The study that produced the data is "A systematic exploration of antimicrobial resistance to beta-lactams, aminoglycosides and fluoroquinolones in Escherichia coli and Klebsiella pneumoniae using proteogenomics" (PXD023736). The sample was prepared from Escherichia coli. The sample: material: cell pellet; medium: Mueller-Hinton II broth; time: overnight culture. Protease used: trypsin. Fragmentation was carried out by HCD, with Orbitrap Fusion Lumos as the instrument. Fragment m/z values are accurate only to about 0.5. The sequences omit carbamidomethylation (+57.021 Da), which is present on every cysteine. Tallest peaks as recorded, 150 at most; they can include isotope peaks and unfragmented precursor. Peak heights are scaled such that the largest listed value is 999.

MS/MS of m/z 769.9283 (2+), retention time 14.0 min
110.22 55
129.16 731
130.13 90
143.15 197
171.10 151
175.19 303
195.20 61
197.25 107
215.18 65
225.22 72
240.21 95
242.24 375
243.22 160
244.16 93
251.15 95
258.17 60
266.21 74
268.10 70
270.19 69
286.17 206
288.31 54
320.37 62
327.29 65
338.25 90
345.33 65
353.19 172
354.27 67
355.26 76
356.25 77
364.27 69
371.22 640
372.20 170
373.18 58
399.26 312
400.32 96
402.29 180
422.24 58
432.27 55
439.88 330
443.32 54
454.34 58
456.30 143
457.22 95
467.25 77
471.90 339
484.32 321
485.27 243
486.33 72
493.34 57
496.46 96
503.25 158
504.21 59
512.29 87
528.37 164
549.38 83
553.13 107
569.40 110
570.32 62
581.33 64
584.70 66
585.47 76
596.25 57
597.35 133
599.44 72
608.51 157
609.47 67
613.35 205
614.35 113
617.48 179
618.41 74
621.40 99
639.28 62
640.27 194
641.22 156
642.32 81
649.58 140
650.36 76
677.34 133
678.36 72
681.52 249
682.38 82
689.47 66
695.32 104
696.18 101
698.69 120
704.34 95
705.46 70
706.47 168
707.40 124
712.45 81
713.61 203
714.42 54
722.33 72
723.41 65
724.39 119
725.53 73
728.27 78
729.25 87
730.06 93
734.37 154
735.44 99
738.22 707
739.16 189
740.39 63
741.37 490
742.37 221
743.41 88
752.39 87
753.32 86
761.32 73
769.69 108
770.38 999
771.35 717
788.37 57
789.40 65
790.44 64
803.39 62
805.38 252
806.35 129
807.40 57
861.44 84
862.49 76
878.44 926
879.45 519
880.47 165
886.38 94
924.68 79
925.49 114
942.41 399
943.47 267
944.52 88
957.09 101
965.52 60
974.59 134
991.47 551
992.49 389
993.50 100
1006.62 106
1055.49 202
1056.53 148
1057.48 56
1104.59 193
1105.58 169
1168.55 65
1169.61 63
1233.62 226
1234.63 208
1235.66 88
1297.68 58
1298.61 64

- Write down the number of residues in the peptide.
  Its length is 13 residues.

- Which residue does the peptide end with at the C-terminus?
  It is arginine (R).

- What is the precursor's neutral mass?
  The calculation (m/z − 1.00728) × 2 returns 1537.842 Da.

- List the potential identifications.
  1) LKEIIHQQM[+15.9949]GGLR - 0.99

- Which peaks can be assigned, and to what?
  175.19 [y1 +R]; 288.31 [y2 +L]; 345.33 [y3 +G]; 402.29 [y4 +G]; 549.38 [y5 +M[+15.9949]]; 677.34 [y6 +Q]; 805.38 [y7 +Q]; 942.41 [y8 +H]; 471.90 [y8(2+)]; 1055.49 [y9 +I]; 528.37 [y9(2+)]; 1168.55 [y10 +I]; 1297.68 [y11 +E]; 649.58 [y11(2+)]; 713.61 [y12(2+) +K]; 242.24 [b2 +LK]; 371.22 [b3 +E]; 484.32 [b4 +I]; 597.35 [b5 +I]; 734.37 [b6 +H]; 270.19 [y2-H2O]; 327.29 [y3-H2O]; 788.37 [y7-NH3]; 225.22 [b2-NH3]; 353.19 [b3-H2O]; 467.25 [b4-NH3]; 1233.62 [b11-H2O]; 456.30 [a4]; 569.40 [a5]; 110.22 [imm(H)]; 372.20 [b3 M+1]; 678.36 [y6 M+1]; 806.35 [y7 M+1]; 943.47 [y8 M+1]; 1056.53 [y9 M+1]

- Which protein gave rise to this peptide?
  Inosine-5'-monophosphate dehydrogenase (guaB, P0ADG8), residues 427 to 439.

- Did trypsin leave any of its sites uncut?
  Yes: after K2 (1 in all).

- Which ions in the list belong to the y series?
  y1, y2, y3, y4, y5, y6, y7, y8, y9, y10, y11 and y12.

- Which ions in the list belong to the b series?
  b2, b3, b4, b5 and b6.